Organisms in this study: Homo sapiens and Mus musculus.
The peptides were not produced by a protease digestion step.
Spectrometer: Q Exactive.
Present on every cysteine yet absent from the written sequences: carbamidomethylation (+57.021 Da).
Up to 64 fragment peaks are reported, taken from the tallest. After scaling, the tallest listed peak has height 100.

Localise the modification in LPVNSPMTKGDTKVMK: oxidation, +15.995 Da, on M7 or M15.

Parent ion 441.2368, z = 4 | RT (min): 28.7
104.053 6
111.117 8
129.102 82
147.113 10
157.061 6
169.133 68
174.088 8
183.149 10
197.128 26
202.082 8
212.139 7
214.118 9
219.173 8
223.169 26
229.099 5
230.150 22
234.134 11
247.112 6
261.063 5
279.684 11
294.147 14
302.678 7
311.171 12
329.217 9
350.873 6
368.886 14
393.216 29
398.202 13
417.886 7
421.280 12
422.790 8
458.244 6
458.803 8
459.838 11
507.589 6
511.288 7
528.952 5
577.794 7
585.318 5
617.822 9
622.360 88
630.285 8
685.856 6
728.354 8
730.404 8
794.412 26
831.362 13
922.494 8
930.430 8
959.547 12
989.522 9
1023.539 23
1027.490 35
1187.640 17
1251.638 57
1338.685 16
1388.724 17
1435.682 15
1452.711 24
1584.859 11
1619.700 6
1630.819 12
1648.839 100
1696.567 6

The site is M15: LPVNSPMTKGDTKVM(ox)K. y3+ at 393.216, y5+ at 622.360 and y7+ at 794.412 can be explained by M15 but not by M7.

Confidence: very high, 99%
Identified fragments:
104.053,imm M
129.102,y1-H2O+
147.113,y1+
169.133,internal-PV-CO
174.088,internal-NS-CO
183.149,a2+
197.128,internal-PV
202.082,internal-NS
214.118,internal-VN
229.099,internal-PM
230.150,y2-CH4SO+
247.112,internal-VM(ox)
294.147,y2+
302.678,y5-H2O++
311.171,internal-PVN
329.217,y3-CH4SO+
393.216,y3+
398.202,internal-PVNS
417.886,y11+++
458.244,internal-PMTK
511.288,b5+
577.794,y10++
617.822,y11-NH3++
622.360,y5+
730.404,y7-CH4SO+
794.412,y7+
922.494,y8+
959.547,y9-CH4SO+
1023.539,y9+
1187.640,y11-CH4SO+
1251.638,y11+
1338.685,y12+
1388.724,y13-CH4SO+
1435.682,y13-NH3+
1452.711,y13+
1630.819,y15-H2O+
1648.839,y15+